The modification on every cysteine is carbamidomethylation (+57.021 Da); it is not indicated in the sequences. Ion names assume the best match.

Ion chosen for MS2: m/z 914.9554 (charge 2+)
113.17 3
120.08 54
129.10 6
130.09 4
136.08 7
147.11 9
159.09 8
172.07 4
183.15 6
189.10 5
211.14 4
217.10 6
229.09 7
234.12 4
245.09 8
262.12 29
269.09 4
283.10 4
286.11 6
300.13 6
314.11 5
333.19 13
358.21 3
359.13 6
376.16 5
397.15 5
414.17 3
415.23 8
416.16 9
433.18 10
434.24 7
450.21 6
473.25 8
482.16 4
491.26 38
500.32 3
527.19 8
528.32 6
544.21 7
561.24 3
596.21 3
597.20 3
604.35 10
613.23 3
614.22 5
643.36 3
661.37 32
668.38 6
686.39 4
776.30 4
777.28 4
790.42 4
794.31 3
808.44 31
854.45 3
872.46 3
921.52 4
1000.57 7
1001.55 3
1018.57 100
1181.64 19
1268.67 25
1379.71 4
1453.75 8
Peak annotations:
ion	m/z
imm. F	120.08
y1-H2O	129.10
y1-NH3	130.09
imm. Y	136.08
y1	147.11
imm. W	159.09
internal-NG	172.07
internal-PI-CO	183.15
internal-PI	211.14
internal-NN	229.09
a2	234.12
b2-NH3	245.09
b2	262.12
internal-NNG	286.11
internal-NGQ	300.13
y2	333.19
internal-PIF	358.21
b3-NH3	359.13
b3	376.16
internal-NNGQ	414.17
internal-PIFG	415.23
b4-NH3	416.16
b4	433.18
y3	434.24
y4-H2O	473.25
y4	491.26
internal-PIFGI	528.32
b5-NH3	544.21
b5	561.24
y5	604.35
y6-H2O	643.36
y6	661.37
y7-H2O	790.42
b7-NH3	794.31
y7	808.44
y8	921.52
y9-H2O	1000.57
y9-NH3	1001.55
y9	1018.57
y10	1181.64
y11	1268.67
y12-NH3	1379.71
y13	1453.75
Plausible peptides:
#1 FNNGQSYPIFGIGTWK (confidence 0.99)
Chemical formula: C87H121N21O23 | Matched intensity: 85% | Bonds covered: 14 of 15 | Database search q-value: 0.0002

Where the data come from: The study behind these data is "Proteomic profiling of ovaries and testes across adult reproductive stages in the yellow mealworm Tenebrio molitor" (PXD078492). The sample originates from Tenebrio molitor. Conditions of this sample: material: ovary; time: 1 days post-eclosion. Peptides were generated by digestion with trypsin. Acquired on Q Exactive HF with HCD.